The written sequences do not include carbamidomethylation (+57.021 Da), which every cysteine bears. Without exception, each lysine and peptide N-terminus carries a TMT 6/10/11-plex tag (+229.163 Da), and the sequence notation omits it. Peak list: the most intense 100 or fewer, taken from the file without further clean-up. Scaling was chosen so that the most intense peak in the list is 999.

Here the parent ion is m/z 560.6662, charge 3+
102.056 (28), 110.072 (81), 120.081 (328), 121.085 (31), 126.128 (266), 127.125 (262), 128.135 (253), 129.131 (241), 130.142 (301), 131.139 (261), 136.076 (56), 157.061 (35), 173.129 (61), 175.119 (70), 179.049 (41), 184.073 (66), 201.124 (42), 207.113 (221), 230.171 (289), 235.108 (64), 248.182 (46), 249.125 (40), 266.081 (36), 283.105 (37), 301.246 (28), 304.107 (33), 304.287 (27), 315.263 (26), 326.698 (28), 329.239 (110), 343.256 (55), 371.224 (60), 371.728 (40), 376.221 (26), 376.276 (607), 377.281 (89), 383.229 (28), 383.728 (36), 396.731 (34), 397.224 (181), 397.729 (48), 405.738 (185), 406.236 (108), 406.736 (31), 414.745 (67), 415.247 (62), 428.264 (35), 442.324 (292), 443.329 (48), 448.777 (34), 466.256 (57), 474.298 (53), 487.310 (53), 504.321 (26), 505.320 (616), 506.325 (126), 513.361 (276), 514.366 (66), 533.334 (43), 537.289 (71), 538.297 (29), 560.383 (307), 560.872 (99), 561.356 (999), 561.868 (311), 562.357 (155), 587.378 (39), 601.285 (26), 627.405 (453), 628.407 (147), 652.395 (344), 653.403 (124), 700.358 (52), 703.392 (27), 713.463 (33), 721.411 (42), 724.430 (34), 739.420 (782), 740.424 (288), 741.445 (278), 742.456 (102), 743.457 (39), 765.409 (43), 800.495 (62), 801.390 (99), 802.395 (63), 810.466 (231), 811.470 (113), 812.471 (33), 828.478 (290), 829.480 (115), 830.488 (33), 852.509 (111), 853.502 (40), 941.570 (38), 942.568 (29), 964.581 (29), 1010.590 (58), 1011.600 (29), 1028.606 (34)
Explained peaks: y1 376.276; y2 505.320; y3²⁺ 326.698; y4 739.420; y5 852.509; b1 329.239; b2 442.324; b3 513.361; b4 627.405; b5 741.445; b6 828.478; b7 941.570; y2-H2O 487.310; y4-H2O 721.411; b6-H2O 810.466; b8-H2O 1010.590; a1 301.246; internal SL-CO 173.129; internal SL 201.124; internal SF-CO 207.113; internal SF 235.108; E immonium 102.056; F immonium 120.081; cleaved tag 230.171; reporter 126.128; reporter 127.125; reporter 128.135; reporter 129.131; reporter 130.142; reporter 131.139; F immonium+i 121.085; y1+i 377.281; b2+i 443.329; y2+i 506.325; b3+i 514.366; b4+i 628.407; y4+i 740.424; b6-H2O+i 811.470; b6-H2O+2i 812.471; b6+i 829.480; b6+2i 830.488; b7+i 942.568; b8-H2O+i 1011.600
Ranked matches: {"VLANNSLSFEK": "confident"}
Mods: only the fixed ones | Formula: C70[13C]8H128N16[15N]2O22 | Mass error: +6.4 ppm | Share of listed intensity explained: 62% | Cleavages seen: 10 of 10 | Order taken from the database: none

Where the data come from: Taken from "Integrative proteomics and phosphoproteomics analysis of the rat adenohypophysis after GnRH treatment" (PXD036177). Derived from Rattus norvegicus. Recorded for this sample: material: adenohypophysis; multiplexed conditions: negative control and GnRH (gonadorelin) treated. Digestion enzyme: trypsin. Acquisition: HCD on Q Exactive HF.